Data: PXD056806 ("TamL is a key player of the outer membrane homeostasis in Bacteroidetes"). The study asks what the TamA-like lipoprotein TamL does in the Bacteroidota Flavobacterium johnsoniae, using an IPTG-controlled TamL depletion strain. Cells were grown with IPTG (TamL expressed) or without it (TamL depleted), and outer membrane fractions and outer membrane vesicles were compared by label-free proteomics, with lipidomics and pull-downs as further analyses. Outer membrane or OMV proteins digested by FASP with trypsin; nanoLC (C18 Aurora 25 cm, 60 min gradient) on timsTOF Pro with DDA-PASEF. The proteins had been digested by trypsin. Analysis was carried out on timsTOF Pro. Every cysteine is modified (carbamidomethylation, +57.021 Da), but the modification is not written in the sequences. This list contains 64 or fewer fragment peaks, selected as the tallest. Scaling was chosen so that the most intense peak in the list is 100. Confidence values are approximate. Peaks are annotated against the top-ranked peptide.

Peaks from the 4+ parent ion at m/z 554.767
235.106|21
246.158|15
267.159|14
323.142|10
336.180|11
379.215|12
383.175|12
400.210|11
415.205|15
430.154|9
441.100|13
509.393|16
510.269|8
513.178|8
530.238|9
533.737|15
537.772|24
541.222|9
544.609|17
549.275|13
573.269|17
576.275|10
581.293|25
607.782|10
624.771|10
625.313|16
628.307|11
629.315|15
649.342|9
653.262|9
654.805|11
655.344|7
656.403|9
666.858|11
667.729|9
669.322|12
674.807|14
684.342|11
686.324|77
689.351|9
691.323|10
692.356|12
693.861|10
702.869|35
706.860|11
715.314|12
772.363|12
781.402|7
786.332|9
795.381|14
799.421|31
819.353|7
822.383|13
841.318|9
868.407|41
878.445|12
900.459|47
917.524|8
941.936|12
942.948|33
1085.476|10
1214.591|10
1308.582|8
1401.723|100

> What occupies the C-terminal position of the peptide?
K, lysine.

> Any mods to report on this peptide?
No, none.

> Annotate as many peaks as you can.
415.205 y3 +HMK; 530.238 y4 +D; 629.315 y5 +V; 686.324 y6 +G; 799.421 y7 +I; 400.210 y7 2+; 900.459 y8 +T; 625.313 y11 2+ +YSV; 868.407 y15 2+; 941.936 y16 2+ +F; 628.307 b5; 781.402 y7-H2O

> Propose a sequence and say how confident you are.
1) LGYFFSDHYSVTIGVDHMK - 0.99

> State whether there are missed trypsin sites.
Zero missed sites.

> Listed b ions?
b5.

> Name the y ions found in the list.
y3, y4, y5, y6, y7, y8, y11, y15 and y16.